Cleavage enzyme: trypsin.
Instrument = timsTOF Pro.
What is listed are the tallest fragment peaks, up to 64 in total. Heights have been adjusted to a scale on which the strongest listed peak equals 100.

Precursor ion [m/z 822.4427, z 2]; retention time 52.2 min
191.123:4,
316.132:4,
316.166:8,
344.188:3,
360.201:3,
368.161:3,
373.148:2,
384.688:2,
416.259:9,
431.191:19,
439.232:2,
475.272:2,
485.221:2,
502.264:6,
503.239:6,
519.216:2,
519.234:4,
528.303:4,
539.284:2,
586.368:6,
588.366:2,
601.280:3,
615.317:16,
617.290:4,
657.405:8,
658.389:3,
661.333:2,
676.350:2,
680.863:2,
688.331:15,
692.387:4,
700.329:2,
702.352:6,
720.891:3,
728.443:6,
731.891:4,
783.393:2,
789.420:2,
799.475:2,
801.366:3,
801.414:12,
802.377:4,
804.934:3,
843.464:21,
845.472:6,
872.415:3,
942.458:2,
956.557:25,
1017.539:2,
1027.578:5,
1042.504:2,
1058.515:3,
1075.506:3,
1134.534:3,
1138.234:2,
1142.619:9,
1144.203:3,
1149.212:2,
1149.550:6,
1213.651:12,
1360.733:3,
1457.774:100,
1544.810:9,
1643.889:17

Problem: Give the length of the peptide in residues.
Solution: 16 residues long.

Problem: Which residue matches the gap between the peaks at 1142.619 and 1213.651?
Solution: Delta = 71.032; match: alanine (A) (residue mass 71.037).

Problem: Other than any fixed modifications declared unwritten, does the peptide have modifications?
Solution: No modifications to list.

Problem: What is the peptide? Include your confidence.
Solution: VSPFADAIDAAGLLQR
Estimated probability: 99%

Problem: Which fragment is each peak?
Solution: PFA internal 316.166, y3 416.259, PFAD internal 431.191, b5 502.264, y5 586.368, PFADAI internal 615.317, b6 617.290, y6 657.405, y13^2+ 680.863, b7 688.331, y7 728.443, b8-H2O 783.393, b8 801.414, y8 843.464, y9 956.557, y10 1027.578, b11 1058.515, y11 1142.619, y12 1213.651, y13 1360.733, y14 1457.774, y15 1544.810

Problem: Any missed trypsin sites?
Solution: Zero.